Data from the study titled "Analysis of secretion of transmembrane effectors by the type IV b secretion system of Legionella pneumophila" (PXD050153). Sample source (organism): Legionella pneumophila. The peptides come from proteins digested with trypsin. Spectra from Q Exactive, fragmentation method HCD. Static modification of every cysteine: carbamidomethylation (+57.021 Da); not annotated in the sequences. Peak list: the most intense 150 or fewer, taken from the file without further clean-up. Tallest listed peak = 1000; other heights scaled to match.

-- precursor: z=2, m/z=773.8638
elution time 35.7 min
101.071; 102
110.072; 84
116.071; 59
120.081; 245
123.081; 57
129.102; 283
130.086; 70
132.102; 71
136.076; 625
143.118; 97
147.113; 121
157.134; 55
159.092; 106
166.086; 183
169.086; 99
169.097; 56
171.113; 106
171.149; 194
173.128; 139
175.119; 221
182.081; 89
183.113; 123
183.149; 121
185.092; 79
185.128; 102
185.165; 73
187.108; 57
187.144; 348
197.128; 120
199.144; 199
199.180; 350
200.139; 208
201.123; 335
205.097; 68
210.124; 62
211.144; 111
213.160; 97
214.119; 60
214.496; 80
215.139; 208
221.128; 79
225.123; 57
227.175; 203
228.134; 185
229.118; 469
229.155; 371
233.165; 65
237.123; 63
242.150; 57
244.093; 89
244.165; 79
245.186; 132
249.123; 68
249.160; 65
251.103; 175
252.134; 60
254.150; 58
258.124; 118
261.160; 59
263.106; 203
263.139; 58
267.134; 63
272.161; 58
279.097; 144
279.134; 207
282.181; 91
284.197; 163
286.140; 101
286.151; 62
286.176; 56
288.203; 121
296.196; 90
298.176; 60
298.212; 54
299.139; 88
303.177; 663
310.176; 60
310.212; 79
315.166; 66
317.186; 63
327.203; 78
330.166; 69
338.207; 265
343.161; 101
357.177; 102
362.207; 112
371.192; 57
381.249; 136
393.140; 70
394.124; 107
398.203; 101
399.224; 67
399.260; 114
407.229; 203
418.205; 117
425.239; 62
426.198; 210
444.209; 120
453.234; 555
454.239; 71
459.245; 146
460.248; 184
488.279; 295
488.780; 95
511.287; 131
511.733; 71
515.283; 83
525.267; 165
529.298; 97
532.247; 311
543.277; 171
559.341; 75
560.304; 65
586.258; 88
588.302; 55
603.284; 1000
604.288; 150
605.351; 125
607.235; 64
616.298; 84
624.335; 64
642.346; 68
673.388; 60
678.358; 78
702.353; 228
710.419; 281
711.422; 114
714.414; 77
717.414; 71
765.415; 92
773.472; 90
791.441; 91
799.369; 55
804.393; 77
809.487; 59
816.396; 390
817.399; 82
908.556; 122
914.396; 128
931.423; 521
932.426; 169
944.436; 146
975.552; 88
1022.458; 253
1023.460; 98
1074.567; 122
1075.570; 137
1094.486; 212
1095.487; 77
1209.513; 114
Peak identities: 175.119 y1 | 303.177 y2 | 418.205 y3 | 532.247 y4 | 603.284 y5 | 702.353 y6 | 816.396 y7 | 931.423 y8 | 1094.486 y9 | 1209.513 y10 | 225.123 b2 | 338.207 b3 | 453.234 b4 | 616.298 b5 | 944.436 b8 | 286.151 y2-17 | 586.258 y5-17 | 799.369 y7-17 | 914.396 y8-17 | 197.128 a2 | 310.212 a3 | 425.239 a4 | 588.302 a5 | 393.140 int(YDN) | 394.124 int(DYD) | 101.071 Q immonium | 136.076 Y immonium | 454.239 b4 13C | 604.288 y5 13C | 817.399 y7 13C | 932.426 y8 13C | 1095.487 y9 13C
Top hit: (pyro)-QLLDYDNVANDQR
Estimated probability: 99%
PTMs: cyclisation to pyroglutamate on the N-terminus; Formula: C65H99N19O25; Precursor mass error: +4.6 ppm; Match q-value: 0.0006; Taxon: Legionella pneumophila; Measured neutral mass: 1545.713 Da; Stretches of unproven order: Q1-L2